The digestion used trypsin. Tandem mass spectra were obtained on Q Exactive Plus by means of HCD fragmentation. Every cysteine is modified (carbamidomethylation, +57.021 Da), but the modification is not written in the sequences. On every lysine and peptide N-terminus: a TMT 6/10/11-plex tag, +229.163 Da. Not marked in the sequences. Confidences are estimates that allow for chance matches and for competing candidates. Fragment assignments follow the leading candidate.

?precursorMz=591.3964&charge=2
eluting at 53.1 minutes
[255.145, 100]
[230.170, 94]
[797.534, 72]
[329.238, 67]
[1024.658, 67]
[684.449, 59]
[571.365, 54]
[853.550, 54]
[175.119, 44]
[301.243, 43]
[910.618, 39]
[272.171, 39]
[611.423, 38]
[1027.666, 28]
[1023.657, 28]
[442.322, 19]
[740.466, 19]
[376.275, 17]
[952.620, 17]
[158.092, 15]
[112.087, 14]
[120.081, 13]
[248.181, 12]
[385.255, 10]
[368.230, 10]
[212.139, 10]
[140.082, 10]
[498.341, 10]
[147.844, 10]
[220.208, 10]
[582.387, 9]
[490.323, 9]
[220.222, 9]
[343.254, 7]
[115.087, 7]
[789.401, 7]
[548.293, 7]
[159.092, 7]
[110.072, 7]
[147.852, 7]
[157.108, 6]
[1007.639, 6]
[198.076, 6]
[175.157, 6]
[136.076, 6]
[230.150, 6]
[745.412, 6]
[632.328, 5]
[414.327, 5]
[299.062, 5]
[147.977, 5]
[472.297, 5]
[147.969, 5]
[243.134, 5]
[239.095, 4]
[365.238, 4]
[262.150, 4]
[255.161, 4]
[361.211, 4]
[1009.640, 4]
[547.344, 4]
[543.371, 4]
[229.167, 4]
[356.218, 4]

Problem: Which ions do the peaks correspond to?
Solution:
  112.087 R-NH3 immonium
  157.108 y1-H2O
  158.092 y1-NH3
  175.119 y1
  230.170 intact tag
  243.134 int. IE
  255.145 y2-NH3
  272.171 y2
  301.243 a1
  329.238 b1
  356.218 int. IEI
  368.230 y3-NH3
  385.255 y3
  414.327 a2
  442.322 b2
  498.341 y4
  543.371 a3
  571.365 b3
  582.387 parent-H2O++
  611.423 y5
  684.449 b4
  740.466 y6
  797.534 b5
  853.550 y7
  910.618 b6

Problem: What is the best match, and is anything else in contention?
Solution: VIEILLPR
Match confidence: almost certain
Other possibilities: n/a

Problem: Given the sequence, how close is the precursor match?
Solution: A theoretical m/z of 591.3946 puts the error at +3.1 ppm.